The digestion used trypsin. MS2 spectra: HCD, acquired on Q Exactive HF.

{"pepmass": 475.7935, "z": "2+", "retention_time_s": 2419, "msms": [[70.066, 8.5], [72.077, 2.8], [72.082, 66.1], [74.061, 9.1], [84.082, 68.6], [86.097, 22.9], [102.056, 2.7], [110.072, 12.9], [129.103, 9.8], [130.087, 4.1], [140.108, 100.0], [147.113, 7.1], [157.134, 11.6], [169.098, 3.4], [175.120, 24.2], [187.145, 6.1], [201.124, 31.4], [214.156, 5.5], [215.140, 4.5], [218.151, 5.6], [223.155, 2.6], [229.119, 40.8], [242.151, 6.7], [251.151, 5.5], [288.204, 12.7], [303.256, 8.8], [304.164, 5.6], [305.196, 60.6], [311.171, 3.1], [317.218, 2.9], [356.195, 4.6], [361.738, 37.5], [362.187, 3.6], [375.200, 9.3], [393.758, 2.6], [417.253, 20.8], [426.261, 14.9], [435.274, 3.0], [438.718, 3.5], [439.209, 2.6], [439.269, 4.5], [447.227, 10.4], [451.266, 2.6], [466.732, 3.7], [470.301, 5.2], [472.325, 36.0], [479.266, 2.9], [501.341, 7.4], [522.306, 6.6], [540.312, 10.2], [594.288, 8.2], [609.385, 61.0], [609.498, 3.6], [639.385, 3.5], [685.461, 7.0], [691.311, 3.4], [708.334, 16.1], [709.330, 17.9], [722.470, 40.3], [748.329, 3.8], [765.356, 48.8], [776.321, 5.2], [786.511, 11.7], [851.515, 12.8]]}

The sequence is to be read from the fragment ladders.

The precursor sits at m/z 475.7935 with charge 2+, so the neutral mass is 949.572 Da.

y series, reading in from the C-terminus, initial value water plus a proton (19.018):
y1 175.120: +156.102 = R
y2 288.204: +113.084 = L/I
y? 472.325: +184.121 = a gap consistent with A + L/I
y? 609.385: +137.060 = H
y? 722.470: +113.085 = L/I
y? 851.515: +129.045 = E
Going from the last y ion to the whole peptide (MH+): 99.06 = V

Reading the b ions from the N-terminus, with a proton (1.007) as the start:
b2 229.119: +228.112 = a gap consistent with D + L/I, or E + V, or M + P
b4 479.266: +250.147 = a gap consistent with H + L/I
Last b ion to MH+ minus water: 453.30 = unidentified residues

Combined: VELH[184.121]LR. These steps give only the mass of each gap. I and L are not distinguished.

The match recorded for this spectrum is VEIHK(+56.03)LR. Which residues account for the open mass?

Gap 184.121 -> K(+56.03) (184.121)
Calculated mass 949.571 Da; observed 949.572 Da.

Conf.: probable
Identified fragments: imm V at 72.082; y4 at 609.385; y4^2 at 305.196; b2 at 229.119; y5 at 722.470; y5^2 at 361.738; y3 at 472.325; a2 at 201.124; y1 at 175.120; imm L/I at 86.097; y6-H2O^2 at 417.253; y6^2 at 426.261; imm H at 110.072; y6 at 851.515; y2 at 288.204; internal-IH at 251.151; internal-IHK(+56.03) at 435.274; b4 at 479.266; imm E at 102.056; internal-IH-CO at 223.155; a4 at 451.266